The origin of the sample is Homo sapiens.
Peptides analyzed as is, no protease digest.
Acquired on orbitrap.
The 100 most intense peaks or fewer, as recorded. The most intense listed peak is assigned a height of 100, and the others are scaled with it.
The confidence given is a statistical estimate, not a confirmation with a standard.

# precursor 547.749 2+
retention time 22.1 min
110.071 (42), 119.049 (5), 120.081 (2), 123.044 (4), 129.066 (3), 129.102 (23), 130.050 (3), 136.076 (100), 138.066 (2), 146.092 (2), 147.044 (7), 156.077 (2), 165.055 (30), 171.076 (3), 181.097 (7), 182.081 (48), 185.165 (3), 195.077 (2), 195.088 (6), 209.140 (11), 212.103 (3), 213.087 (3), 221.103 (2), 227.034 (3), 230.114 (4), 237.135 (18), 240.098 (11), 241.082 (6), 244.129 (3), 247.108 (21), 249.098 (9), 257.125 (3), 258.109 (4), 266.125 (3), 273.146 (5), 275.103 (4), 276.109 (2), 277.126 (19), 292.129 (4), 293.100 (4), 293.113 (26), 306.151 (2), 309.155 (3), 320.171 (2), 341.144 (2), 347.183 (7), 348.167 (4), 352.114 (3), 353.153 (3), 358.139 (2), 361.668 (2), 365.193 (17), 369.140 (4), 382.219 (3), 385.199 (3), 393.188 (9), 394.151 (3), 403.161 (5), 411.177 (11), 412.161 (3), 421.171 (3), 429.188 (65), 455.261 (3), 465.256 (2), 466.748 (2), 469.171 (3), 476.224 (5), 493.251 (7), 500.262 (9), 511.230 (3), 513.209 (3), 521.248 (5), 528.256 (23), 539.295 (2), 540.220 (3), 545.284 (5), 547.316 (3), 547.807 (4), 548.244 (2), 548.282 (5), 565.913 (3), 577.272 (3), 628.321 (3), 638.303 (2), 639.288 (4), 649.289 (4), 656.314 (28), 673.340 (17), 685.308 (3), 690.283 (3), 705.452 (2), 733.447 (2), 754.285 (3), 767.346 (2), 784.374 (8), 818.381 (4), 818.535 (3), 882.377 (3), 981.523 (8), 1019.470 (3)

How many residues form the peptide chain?
Its length is 8 residues.

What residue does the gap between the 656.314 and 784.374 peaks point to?
A gap of 128.060 fits glutamine (Q), residue mass 128.059.

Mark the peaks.
imm H at 110.071 | imm Y at 136.076 | y1 at 182.081 | HV-CO internal at 209.140 | QE-CO internal at 230.114 | HV internal at 237.135 | QE-H2O internal at 240.098 | QQ internal at 257.125 | QE internal at 258.109 | QH internal at 266.125 | b2-NH3 at 275.103 | b2 at 292.129 | y2-H2O at 293.113 | QHV internal at 365.193 | b3-H2O at 411.177 | b3-NH3 at 412.161 | y3-H2O at 421.171 | b3 at 429.188 | QHVQ internal at 493.251 | a4 at 500.262 | b4-NH3 at 511.230 | b4 at 528.256 | a5 at 628.321 | b5-H2O at 638.303 | b5-NH3 at 639.288 | b5 at 656.314 | b6-NH3 at 767.346 | b6 at 784.374

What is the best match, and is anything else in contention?
YQHVQQEY [confident, 99%]

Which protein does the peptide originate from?
Cingulin-like protein 1 (CGNL1, Q0VF96), residues 8 to 15.

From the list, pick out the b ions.
b2, b3, b4, b5 and b6.